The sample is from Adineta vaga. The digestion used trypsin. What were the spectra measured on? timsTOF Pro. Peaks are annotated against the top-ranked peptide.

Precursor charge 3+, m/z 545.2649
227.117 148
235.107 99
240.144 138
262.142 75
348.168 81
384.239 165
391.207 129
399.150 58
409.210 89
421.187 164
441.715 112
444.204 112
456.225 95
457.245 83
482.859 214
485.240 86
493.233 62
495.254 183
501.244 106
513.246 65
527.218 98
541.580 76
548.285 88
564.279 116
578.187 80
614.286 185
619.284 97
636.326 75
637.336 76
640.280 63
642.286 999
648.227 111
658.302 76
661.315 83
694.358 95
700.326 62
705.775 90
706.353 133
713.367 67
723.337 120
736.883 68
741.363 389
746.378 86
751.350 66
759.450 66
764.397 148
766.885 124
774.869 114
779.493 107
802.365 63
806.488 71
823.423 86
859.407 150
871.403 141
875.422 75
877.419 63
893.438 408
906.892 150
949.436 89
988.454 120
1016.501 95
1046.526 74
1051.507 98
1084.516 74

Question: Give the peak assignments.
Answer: 262.142 [y2]; 409.210 [y3]; 636.326 [y5]; 764.397 [y6]; 893.438 [y7]; 456.225 [b4]; 513.246 [b5]; 642.286 [b6]; 741.363 [b7]; 746.378 [y6-H2O]; 875.422 [y7-H2O]; 227.117 [b2-NH3]; 723.337 [b7-H2O]; 399.150 [internal-PDGE]; 485.240 [internal-EQNL]

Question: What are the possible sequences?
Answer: SRPDGEVEQNLFDK [almost certain]

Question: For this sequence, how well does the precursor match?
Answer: The theoretical value, m/z 545.2654, yields a relative error of -0.9 ppm.

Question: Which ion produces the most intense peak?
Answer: The ion observed at m/z 642.286 is b6. It represents the first 6 residues (SRPDGE), charge 1+.

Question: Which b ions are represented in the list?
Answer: b4, b5, b6 and b7.